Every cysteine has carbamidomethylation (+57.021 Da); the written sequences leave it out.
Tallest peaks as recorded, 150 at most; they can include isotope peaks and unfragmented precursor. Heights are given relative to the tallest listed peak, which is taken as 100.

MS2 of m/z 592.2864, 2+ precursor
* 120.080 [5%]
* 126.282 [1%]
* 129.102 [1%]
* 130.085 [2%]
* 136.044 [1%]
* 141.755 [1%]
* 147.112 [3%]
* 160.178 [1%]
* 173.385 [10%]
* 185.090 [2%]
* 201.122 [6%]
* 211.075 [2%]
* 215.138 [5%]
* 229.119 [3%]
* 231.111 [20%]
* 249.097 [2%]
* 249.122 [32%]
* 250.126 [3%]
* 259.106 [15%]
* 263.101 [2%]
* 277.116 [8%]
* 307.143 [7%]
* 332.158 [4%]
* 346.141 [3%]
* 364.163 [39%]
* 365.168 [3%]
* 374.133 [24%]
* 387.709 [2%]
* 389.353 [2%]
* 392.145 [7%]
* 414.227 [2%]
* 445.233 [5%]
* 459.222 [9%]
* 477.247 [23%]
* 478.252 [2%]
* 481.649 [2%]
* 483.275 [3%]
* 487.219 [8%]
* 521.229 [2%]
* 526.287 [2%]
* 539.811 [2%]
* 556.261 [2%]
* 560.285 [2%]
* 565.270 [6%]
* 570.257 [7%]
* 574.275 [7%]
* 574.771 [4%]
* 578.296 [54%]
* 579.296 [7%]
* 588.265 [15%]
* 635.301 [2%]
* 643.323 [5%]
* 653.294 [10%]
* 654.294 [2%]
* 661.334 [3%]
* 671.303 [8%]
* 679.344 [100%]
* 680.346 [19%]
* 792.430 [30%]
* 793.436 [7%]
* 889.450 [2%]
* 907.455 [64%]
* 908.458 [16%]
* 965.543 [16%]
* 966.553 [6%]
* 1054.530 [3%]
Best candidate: EFDLTTIGCK
Certainty: high
Modifications: only the fixed ones
Molecular formula: C51H82N12O18S
Theoretical neutral mass: 1182.5591 Da
Precursor mass error: -0.7 ppm
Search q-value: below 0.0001
Neutral mass: 1182.558 Da
Peak annotations:
120.080,F immonium
129.102,y1-H2O+
130.085,y1-NH3+
147.112,y1+
201.122,int. DL-CO
215.138,int. LT
229.119,int. DL
249.122,a2+
250.126,a2+ isotope
259.106,b2-H2O+
263.101,int. FD
277.116,b2+
307.143,y2+
364.163,y3+
365.168,y3+ isotope
374.133,b3-H2O+
387.709,y7-H2O++
392.145,b3+
445.233,y8-H2O++
477.247,y4+
478.252,y4+ isotope
487.219,b4-H2O+
560.285,y5-H2O+
578.296,y5+
579.296,y5+ isotope
588.265,b5-H2O+
661.334,y6-H2O+
679.344,y6+
680.346,y6+ isotope
792.430,y7+
793.436,y7+ isotope
889.450,y8-H2O+
907.455,y8+
908.458,y8+ isotope
1054.530,y9+

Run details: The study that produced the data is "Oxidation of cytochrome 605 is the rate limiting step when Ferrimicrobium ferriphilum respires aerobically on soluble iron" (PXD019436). The material is from Ferrimicrobium acidiphilum DSM 19497. The sample: strain: DSM 19497; material: cells. Protein digestion was performed with trypsin. The measurements used Orbitrap Fusion as the mass spectrometer and HCD for fragmentation.